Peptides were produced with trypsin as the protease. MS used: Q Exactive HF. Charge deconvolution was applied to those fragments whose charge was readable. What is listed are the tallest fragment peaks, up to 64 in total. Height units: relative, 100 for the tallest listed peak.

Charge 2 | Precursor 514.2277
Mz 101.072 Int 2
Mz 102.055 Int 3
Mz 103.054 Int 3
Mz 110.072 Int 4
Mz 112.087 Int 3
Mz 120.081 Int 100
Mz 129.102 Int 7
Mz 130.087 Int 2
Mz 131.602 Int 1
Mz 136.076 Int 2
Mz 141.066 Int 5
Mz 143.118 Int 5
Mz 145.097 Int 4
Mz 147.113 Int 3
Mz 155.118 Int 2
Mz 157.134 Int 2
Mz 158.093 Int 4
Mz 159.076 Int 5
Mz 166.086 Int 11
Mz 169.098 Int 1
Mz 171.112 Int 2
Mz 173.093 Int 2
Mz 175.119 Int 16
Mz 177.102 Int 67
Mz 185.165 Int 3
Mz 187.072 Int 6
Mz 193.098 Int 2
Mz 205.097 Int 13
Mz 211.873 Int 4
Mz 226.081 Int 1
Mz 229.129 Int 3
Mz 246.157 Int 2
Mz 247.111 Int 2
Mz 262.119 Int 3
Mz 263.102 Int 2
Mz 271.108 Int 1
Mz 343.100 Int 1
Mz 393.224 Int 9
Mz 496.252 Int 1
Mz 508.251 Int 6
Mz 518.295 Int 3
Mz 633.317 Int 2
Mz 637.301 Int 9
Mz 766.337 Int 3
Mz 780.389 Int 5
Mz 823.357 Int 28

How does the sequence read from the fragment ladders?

From precursor m/z 514.2277 and charge 2+, the neutral mass comes to 1026.441 Da.

y series (read from the C-terminus; start 19.018, water plus a proton):
y1 175.119: +156.101 = R
y2 246.157: +71.038 = A
y3 393.224: +147.067 = F
y4 508.251: +115.027 = D
y5 637.301: +129.050 = E
y6 766.337: +129.036 = E
y7 823.357: +57.020 = G
Step from the final y ion to the whole peptide (MH+): 204.09 = a gap, perhaps F + G

The b series goes from the N-terminus, and its starting value is a proton (1.007):
b2 205.097: +204.090 = a gap, perhaps F + G
b3 262.119: +57.022 = G

So far the sequence reads [gap 204.090]GEEDFAR, with masses in place of the unread parts.

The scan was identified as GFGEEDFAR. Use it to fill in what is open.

- GF: calculated 204.090, observed 204.090
Total: 1026.441 Da calculated, 1026.441 Da from the precursor.

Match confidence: confident, 99%
Peak annotations: {"y1 +R": 175.119, "y2 +A": 246.157, "y3 +F": 393.224, "y4 +D": 508.251, "y5 +E": 637.301, "y6 +E": 766.337, "y7 +G": 823.357, "b2 +GF": 205.097, "b3 +G": 262.119, "y1-17": 158.093, "y2-17": 229.129, "a2": 177.102, "internal-GE-28": 159.076, "internal-GE": 187.072, "internal-DF": 263.102, "Imm-E": 102.055, "Imm-R-17": 112.087, "Imm-F": 120.081}